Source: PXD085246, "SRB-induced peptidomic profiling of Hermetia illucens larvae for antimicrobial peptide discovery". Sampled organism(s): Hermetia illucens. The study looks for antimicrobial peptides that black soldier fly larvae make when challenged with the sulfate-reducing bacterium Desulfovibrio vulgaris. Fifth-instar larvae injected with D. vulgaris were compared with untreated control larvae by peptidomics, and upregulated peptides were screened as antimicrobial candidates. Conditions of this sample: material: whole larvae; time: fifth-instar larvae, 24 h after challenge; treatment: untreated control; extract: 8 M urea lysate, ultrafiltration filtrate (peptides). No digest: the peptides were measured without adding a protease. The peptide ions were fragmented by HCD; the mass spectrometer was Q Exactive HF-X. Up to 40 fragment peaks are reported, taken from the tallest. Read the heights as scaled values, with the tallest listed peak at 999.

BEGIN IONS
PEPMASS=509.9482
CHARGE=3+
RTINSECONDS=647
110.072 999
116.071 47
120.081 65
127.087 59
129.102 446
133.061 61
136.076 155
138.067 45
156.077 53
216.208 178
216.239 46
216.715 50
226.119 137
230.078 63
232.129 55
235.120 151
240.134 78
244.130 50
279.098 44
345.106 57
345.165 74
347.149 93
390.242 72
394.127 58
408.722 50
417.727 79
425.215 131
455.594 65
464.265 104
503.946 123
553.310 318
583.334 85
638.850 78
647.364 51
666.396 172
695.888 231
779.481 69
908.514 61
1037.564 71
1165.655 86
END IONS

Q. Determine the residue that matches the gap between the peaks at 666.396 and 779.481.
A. Here the gap is 113.085, a match for leucine or isoleucine (L/I) with its residue mass of 113.084.

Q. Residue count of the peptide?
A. 12 residues in total.

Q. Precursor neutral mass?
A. The calculation (m/z − 1.00728) × 3 returns 1526.823 Da.

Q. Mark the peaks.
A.
425.215 → y3 +SRY
553.310 → y4 +K
666.396 → y5 +I
779.481 → y6 +L
390.242 → y6(2+)
908.514 → y7 +E
1037.564 → y8 +E
1165.655 → y9 +K
583.334 → y9(2+)
647.364 → y10(2+) +Q
695.888 → y11(2+) +P
464.265 → y11(3+)
235.120 → b2 +HP
638.850 → y10-NH3(2+)
345.165 → b3-H2O
503.946 → parent-H2O(3+)
226.119 → PQ internal
110.072 → H immonium
136.076 → Y immonium

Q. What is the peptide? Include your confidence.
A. HPQKEELIKSRY
Match probability: 0.99
Also possible: nothing close